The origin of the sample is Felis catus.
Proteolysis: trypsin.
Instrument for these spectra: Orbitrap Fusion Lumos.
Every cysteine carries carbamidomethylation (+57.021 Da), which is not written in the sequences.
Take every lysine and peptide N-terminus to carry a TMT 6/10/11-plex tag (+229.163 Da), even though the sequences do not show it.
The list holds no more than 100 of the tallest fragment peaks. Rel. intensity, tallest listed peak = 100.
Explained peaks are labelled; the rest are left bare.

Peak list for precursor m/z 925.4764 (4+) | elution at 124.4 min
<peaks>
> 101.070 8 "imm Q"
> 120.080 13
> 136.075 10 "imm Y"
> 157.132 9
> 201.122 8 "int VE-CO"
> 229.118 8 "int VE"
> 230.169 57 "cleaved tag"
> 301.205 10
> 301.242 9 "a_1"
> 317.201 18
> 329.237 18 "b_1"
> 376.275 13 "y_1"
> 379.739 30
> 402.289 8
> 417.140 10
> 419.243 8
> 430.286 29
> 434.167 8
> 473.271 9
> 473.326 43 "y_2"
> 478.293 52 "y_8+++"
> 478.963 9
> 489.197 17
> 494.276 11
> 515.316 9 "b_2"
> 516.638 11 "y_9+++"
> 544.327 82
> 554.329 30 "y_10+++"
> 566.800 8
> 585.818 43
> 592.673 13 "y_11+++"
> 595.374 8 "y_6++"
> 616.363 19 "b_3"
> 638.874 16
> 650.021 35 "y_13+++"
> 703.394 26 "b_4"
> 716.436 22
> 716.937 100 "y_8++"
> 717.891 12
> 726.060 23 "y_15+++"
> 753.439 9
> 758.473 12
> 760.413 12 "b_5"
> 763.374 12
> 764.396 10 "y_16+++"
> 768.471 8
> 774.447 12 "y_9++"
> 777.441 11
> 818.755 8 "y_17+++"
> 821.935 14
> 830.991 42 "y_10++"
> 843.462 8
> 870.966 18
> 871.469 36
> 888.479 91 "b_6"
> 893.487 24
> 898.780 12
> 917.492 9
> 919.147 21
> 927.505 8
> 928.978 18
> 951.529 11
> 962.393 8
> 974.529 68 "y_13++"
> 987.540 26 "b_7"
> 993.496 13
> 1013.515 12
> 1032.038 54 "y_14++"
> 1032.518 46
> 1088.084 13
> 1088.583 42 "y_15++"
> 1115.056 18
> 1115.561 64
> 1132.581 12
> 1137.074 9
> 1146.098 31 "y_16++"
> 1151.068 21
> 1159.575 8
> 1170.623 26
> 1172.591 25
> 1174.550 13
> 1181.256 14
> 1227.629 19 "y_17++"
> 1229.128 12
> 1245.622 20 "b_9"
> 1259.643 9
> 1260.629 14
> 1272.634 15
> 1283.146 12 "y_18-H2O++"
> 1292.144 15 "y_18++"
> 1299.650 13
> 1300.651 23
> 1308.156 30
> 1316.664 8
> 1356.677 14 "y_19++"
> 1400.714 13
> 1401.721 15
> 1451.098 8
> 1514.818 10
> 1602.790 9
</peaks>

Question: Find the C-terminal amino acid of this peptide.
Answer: Lysine (K).

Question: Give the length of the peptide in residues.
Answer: Residues: 26.

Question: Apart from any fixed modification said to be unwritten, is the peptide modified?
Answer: Yes. On the peptide: deamidation on N18.

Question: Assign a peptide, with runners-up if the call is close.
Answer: VWTSGQVEEYDLDGDDIN[Deamidated]SRVEMKPK (0.98)

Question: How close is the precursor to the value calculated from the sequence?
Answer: That is an error of +0.3 ppm, since the calculated m/z is 925.4761.

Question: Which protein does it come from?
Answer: Aquaporin-1 (AQP1, A0ABI7XLC5), residues 269 to 294.